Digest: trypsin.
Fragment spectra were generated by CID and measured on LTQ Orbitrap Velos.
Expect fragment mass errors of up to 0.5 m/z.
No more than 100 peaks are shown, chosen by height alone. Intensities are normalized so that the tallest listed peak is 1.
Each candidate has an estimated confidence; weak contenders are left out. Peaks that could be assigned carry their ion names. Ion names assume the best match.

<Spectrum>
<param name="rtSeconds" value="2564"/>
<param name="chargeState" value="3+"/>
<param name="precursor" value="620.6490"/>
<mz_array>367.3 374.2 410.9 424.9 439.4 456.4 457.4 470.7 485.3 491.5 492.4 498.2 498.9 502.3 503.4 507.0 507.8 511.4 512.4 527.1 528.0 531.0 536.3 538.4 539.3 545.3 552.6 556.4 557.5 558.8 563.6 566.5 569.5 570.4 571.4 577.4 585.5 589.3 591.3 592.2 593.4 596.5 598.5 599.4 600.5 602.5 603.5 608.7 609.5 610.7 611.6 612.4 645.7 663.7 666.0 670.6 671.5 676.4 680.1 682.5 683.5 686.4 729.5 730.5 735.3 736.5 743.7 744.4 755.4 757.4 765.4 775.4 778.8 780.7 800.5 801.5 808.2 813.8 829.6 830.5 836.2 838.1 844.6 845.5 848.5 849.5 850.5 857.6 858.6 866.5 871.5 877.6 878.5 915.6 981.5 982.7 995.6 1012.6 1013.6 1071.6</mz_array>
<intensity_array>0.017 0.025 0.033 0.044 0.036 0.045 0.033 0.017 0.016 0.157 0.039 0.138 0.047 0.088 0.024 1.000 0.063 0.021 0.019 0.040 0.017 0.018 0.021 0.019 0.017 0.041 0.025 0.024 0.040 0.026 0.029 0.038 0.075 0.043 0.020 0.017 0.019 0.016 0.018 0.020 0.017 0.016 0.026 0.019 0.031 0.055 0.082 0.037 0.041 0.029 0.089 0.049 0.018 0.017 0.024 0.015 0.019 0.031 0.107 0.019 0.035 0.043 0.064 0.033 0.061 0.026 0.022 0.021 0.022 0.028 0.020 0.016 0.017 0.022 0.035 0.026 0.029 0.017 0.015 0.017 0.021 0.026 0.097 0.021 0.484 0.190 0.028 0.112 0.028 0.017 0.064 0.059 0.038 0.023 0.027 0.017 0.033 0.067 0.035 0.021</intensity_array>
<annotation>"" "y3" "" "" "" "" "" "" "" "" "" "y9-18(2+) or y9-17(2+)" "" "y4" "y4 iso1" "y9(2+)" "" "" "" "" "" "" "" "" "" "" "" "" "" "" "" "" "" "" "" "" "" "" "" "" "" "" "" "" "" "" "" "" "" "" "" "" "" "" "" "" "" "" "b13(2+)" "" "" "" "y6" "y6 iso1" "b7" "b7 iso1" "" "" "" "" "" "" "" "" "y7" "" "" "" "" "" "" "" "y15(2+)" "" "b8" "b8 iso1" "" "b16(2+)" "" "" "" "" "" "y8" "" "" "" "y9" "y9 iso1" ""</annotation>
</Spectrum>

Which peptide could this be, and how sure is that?
TAMKDMGLPDANIQQVK
Assignment confidence: 99%